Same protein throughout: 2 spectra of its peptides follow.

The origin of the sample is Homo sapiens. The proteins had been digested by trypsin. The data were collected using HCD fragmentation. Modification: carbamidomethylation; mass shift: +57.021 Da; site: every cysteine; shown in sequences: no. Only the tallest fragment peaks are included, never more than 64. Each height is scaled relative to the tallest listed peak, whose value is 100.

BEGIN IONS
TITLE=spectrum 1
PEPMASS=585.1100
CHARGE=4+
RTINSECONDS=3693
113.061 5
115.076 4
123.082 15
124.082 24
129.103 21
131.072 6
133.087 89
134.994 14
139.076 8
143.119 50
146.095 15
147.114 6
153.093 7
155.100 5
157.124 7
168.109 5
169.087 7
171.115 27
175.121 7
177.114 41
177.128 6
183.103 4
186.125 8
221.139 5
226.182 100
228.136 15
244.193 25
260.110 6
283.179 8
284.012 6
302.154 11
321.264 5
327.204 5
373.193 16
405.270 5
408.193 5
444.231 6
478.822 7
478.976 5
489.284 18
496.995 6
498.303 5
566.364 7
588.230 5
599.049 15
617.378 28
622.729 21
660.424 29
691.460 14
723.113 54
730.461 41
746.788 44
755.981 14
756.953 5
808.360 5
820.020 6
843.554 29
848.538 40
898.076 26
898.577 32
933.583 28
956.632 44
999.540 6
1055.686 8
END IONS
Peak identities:
mz,ion
143.119,a2
171.115,b2
175.121,y1
186.125,int(GK)
228.136,b3
260.110,int(AGM)
302.154,int(GML)
327.204,int(VNL)
373.193,int(AGML)
478.822,y8++
489.284,y4
599.049,y16+++
617.378,y5
622.729,y17+++
660.424,y18+++
691.460,y12++
723.113,y20+++
730.461,y6
746.788,y21+++
755.981,y13++
820.020,y14++
843.554,y7
848.538,y15++
898.076,y16++
898.577,y16++ M+1
933.583,y17++
956.632,y8
1055.686,y9
Call: VAGMLAVGKEVNLVLLLKNLSR (confidence 0.99)

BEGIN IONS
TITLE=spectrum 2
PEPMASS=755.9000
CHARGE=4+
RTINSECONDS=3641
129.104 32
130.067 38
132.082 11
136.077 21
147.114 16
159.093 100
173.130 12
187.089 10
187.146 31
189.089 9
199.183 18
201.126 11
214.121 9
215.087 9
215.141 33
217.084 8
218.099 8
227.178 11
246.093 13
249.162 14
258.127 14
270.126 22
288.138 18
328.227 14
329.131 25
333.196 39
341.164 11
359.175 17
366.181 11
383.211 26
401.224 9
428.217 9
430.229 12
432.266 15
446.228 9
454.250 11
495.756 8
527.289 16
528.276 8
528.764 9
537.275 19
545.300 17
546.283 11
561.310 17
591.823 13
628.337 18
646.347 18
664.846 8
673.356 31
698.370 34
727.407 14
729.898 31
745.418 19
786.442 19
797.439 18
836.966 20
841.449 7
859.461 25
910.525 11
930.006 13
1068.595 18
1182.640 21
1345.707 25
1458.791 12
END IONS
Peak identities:
mz,ion
129.104,y1-H2O
136.077,immonium Y
147.114,y1
159.093,immonium W
173.130,int(TV-CO)
187.146,int(TI-CO)
189.089,a2
199.183,int(II-CO)
201.126,int(TV)
214.121,int(VN)
215.141,int(TI)
217.084,b2
218.099,int(NM-CO)
227.178,int(II)
246.093,int(NM)
258.127,int(AW)
270.126,int(WT-H2O)
288.138,int(WT)
328.227,int(TII)
333.196,y2
341.164,int(TAW-H2O)
359.175,int(TAW)
366.181,int(VHE)
383.211,int(WTI-H2O)
401.224,int(WTI)
428.217,b4-H2O
432.266,y3
446.228,b4
495.756,b9++
527.289,b5-H2O
528.276,b5-NH3
537.275,b10-H2O++
545.300,b5
546.283,b10++
561.310,y4
591.823,y10++
628.337,b6-H2O
646.347,b6
664.846,y11-NH3++
673.356,y11++
698.370,y5
727.407,b7-H2O
729.898,y12++
745.418,b7
786.442,y13++
797.439,y6
836.966,y14++
841.449,b8-H2O
859.461,b8
910.525,y7
930.006,y15++
1068.595,y9
1182.640,y10
1345.707,y11
1458.791,y12
Call: DTKTVTVNMTAWTIIYNGTLVHEVWK (confidence 0.99)

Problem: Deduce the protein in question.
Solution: Protein-glutamine gamma-glutamyltransferase E (TGM3, Q08188).

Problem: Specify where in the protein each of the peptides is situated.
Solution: VAGMLAVGKEVNLVLLLKNLSR (489-510), DTKTVTVNMTAWTIIYNGTLVHEVWK (511-536).

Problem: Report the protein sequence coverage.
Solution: 48 of 693 residues (7%).